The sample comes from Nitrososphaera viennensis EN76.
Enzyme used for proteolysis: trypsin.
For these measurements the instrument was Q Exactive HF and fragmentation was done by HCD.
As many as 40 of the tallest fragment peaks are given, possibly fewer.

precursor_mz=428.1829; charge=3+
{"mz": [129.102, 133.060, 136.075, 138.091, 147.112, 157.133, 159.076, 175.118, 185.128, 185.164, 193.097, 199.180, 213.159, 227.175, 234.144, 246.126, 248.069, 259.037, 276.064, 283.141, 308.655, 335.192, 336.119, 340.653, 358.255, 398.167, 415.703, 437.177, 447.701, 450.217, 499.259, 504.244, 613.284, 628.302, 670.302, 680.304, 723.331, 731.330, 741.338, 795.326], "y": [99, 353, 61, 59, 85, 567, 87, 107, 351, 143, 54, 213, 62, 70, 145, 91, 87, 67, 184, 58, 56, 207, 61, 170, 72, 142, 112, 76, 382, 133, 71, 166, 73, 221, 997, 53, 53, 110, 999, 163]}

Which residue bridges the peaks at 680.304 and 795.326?
Delta = 115.022; match: aspartate (D) (residue mass 115.027).

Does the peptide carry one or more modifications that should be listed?
Yes, specifically carbamidomethylation on C2 and oxidation on M8.

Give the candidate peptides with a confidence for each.
DC[+57.0215]IVDDKM[+15.9949]DR
Estimated confidence: firm, 99%

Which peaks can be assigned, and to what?
| m/z | ion |
|---|---|
| 447.701 | y7^2+ |
| 276.064 | b2 |
| 340.653 | y5^2+ |
| 504.244 | y8^2+ |
| 795.326 | y6 |
| 398.167 | y6^2+ |
| 415.703 | y7-64^2+ |
| 731.330 | y6-64 |
| 175.118 | y1 |
| 248.069 | a2 |
| 437.177 | y3 |
| 283.141 | y4^2+ |
| 308.655 | y5-64^2+ |
| 680.304 | y5 |

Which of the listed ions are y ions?
y1, y3, y4, y5, y6, y7 and y8.

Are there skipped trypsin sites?
1 in total, after K7.

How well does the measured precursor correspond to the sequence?
m/z (calc) = 428.1849; error = -4.7 ppm.